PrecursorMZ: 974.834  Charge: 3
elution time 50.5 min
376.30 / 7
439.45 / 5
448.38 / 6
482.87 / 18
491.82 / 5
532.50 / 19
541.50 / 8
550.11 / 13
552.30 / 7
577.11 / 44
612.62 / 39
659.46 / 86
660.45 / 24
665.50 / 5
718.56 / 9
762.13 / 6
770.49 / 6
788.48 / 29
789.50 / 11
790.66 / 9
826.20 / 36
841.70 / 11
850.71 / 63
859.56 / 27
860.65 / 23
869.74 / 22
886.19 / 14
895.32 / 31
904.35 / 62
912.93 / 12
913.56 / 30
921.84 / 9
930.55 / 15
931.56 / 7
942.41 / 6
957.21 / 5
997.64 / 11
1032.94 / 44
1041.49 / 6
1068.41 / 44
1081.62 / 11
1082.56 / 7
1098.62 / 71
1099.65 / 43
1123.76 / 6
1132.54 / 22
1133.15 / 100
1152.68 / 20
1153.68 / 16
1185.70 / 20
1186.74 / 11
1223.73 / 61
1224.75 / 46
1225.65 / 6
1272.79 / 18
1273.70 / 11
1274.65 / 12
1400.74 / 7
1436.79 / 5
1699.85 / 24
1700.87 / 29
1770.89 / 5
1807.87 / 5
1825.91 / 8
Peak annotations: 659.46 is y4; 1098.62 is y9; 850.71 is y16^2+; 1223.73 is b11; 1224.75 is b11 iso1; 577.11 is b10^2+; 1032.94 is b21^2+; 1068.41 is b22^2+; 1099.65 is y9 iso1; 612.62 is b11^2+; 826.20 is b16^2+; 788.48 is y5; 1700.87 is y16 iso1; 859.56 is y6; 660.45 is y4 iso1; 1699.85 is y16; 1132.54 is b23^2+; 869.74 is b17^2+; 1152.68 is b10; 1185.70 is y10; 532.50 is b9-H2O^2+; 1272.79 is y11; 1153.68 is b10 iso1; 930.55 is y7; 886.19 is y17^2+; 550.11 is y9^2+; 1186.74 is y10 iso1; 841.70 is y16-H2O^2+; 1273.70 is y11 iso1; 1081.62 is b9; 789.50 is y5 iso1; 921.84 is y18^2+; 718.56 is b13^2+; 541.50 is b9^2+; 931.56 is y7 iso1; 1082.56 is b9 iso1; 376.30 is y1; 552.30 is b4; 1400.74 is y13; 1123.76 is b23-H2O^2+; 762.13 is b14^2+; 448.38 is b7^2+; 770.49 is y5-H2O; 491.82 is b8^2+; 665.50 is b5; 1770.89 is y17
Peptide call: (+229.16)-GGAHLTESVAAPDSGASSPAAAEPGEK(+229.16)
Certainty: secure, 99%
Formula: C118[13C]8H202N32[15N]2O45
Theoretical neutral mass: 2921.4772 Da
Matched intensity: 75%
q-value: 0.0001
Protein's organism: Homo sapiens
Observed mass: 2921.480 Da
Residues the ladder does not order: G1-H4, T6-E7, P12-D13, G15-A16, P19-A20, P24-E26

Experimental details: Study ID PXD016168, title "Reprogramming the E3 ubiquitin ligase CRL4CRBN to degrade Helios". The sample material stems from Homo sapiens. Experimental condition: run type: fraction series; strain: Jurkat; material: cells; health: T-cell acute lymphoblastic leukemia cell line; time: 4 hours; tmt channels: vehicle (DMSO) x3, ALV1 1 µM, ALV2 1 µM; fraction: 10. The proteins had been digested by trypsin. Run on Orbitrap Fusion Lumos, fragmented with CID. Fragments were measured at unit resolution, so match them within 0.5 m/z.